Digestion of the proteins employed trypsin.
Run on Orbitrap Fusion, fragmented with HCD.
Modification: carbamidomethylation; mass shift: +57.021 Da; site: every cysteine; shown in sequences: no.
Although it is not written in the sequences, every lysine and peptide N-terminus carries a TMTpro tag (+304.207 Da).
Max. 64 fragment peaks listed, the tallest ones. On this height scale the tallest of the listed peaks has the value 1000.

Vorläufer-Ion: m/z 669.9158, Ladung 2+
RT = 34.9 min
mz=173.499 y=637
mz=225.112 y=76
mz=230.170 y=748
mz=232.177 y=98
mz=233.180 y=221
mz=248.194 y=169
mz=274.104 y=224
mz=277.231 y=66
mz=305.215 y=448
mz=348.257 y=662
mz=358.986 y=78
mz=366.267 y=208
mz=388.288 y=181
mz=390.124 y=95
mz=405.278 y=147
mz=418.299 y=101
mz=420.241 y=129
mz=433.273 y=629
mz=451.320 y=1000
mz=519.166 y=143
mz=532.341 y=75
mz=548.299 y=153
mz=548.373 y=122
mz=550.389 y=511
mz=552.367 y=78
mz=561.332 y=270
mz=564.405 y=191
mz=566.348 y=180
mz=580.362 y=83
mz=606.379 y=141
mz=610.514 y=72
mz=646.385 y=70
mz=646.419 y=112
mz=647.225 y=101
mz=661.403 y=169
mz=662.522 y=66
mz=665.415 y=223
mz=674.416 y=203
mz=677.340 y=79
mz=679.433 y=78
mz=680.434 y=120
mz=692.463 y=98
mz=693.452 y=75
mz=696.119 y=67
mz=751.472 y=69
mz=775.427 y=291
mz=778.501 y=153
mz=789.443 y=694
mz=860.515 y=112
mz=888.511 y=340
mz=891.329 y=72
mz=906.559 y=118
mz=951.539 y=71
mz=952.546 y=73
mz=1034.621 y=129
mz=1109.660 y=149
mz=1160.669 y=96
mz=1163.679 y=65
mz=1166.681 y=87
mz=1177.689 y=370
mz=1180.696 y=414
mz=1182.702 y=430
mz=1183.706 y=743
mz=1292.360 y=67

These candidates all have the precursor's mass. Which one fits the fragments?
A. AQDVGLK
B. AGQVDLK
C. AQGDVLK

The answer is AGQVDLK, option B.

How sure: 90%
Peak assignments:
y1: 451.320
a1: 348.257
b2: 433.273
cleaved tag: 305.215
b6: 888.511
b5: 775.427
b3: 561.332
y2: 564.405
parent-NH3^2: 661.403
y4: 778.501
a2: 405.278
y5: 906.559
a6: 860.515
y3: 679.433